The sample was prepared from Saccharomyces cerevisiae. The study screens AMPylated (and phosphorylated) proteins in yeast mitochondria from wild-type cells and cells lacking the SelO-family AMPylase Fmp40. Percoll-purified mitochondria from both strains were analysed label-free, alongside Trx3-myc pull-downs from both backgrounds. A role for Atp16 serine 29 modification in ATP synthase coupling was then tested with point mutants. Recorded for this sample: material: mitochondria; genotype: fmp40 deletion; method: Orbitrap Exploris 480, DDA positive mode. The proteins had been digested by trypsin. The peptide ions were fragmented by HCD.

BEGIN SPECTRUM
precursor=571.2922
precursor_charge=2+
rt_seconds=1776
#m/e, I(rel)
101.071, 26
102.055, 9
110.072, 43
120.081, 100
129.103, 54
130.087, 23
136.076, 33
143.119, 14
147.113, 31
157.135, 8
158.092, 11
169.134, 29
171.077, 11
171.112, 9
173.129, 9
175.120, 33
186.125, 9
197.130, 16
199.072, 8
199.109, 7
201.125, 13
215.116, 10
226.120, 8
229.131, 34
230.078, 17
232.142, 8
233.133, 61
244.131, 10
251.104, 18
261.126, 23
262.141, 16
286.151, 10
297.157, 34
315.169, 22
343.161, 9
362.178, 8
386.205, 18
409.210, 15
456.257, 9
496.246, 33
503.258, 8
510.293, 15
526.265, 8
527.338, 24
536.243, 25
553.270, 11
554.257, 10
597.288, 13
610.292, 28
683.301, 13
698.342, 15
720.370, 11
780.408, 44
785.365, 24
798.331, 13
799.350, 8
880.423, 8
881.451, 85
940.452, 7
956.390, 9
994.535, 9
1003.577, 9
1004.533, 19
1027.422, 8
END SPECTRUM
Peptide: M[Oxidation]LTGLNYTGR (very strong, 99%)
Mods: oxidation on M1
Formula: C48H80N14O16S
Precursor mass error: +8.8 ppm
Share of listed intensity explained: 33%
Backbone bonds with an ion: 7 of 9
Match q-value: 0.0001
Protein: Probable phospholipase YOR022C, mitochondrial (YOR022C, Q12204)
Protein's organism: Saccharomyces cerevisiae
Order not fixed by the main ion series: G4-L5, Y7-T8
Annotated peaks:
  136.076 immonium Y
  158.092 y1-NH3
  175.120 y1
  197.130 b2-CH4SO
  215.116 y2-NH3
  232.142 y2
  233.133 a2
  261.126 b2
  362.178 b3
  386.205 internal TGLN
  496.246 y4
  610.292 y5
  780.408 y7
  881.451 y8
  994.535 y9
Apparently also in the isolation window: KDYEFDQSTTSFDK [z=3] - y1 147.113, b2 244.131, y2 262.141, y3 409.210, y5 597.288, b5 683.301, y6 698.342, b6 798.331